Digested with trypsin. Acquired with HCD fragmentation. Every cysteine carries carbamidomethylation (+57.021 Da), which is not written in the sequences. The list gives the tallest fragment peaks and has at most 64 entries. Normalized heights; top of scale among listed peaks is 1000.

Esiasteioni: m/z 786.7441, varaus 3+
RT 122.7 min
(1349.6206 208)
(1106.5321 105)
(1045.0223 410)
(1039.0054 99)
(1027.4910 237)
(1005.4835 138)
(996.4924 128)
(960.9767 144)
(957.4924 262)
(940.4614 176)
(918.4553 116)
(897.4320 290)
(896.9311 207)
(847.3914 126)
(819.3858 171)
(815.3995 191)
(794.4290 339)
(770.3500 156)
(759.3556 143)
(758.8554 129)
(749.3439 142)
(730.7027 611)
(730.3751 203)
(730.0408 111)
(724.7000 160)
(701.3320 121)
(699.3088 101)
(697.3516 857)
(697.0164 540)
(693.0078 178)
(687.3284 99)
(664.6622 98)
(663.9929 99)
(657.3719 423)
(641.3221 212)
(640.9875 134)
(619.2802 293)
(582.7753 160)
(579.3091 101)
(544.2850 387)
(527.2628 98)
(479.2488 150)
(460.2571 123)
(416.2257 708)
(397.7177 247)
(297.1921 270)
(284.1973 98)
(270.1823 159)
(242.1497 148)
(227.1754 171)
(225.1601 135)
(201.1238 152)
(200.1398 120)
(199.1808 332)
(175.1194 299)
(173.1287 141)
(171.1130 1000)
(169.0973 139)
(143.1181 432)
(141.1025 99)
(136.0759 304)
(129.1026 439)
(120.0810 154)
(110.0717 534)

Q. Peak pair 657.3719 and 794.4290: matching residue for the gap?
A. That is a gap of 137.0571, so it matches histidine (H) (residue mass 137.0589).

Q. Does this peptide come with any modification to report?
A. None.

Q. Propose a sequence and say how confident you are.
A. AVVPAKYLDEDTVYHLQPSGR (high, 99%)

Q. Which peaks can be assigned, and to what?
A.
110.07,immonium H
136.08,immonium Y
141.10,int PA-CO
143.12,a2
169.10,int PA
171.11,b2
173.13,int TV-CO
175.12,y1
200.14,int AK
201.12,int TV
242.15,int LQ
270.18,b3
297.19,int PAK
397.72,y7++
416.23,y4
460.26,int PAKY
479.25,y8++
527.26,y5-NH3
544.29,y5
579.31,y10++
657.37,y6
697.02,y18+++
697.35,y18+++ isotope
730.04,y19+++
730.38,y19+++ isotope
758.86,y13++
759.36,y13++ isotope
794.43,y7
815.40,y14++
896.93,y15++
897.43,y15++ isotope
940.46,y8-NH3
957.49,y8
960.98,y16++
996.49,y17++
1045.02,y18++